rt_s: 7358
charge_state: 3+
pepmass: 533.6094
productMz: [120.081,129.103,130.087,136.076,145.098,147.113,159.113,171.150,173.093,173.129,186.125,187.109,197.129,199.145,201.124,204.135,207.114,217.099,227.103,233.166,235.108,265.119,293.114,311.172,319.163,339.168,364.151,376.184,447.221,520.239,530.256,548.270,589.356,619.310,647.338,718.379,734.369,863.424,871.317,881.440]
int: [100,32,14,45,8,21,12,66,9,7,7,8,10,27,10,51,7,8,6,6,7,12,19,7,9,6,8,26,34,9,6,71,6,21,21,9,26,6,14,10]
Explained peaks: imm F (120.081); y1-H2O (129.103); y1-NH3 (130.087); imm Y (136.076); TA-CO internal (145.098); y1 (147.113); a2 (171.150); TA internal (173.093); VT-CO internal (173.129); y2-H2O (186.125); y2-NH3 (187.109); b2 (199.145); VT internal (201.124); y2 (204.135); FS-CO internal (207.114); FS-H2O internal (217.099); FS internal (235.108); YE-CO internal (265.119); YE internal (293.114); y3 (319.163); YEA internal (364.151); y4 (376.184); y5 (447.221); y6-H2O (530.256); y6 (548.270); b6 (619.310); y7 (647.338); b7 (718.379); y8 (734.369); y9-H2O (863.424); y9 (881.440)
Match: VVYEAGVFSVTAGDGK, almost certain
Molecular formula: C72H111N17O24 | Calculated mass: 1597.7988 Da | Protein: Dihydropyrimidinase (DPYS, Q14117) | Residues: 446-461 | Protein's organism: Homo sapiens | Measured neutral mass: 1597.806 Da | Residues the ladder does not order: Y3-G6

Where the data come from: The sample comes from Homo sapiens. Sample conditions: method: Q Exactive, LC-MS/MS. Digestion enzyme: trypsin. Precursors were fragmented using HCD.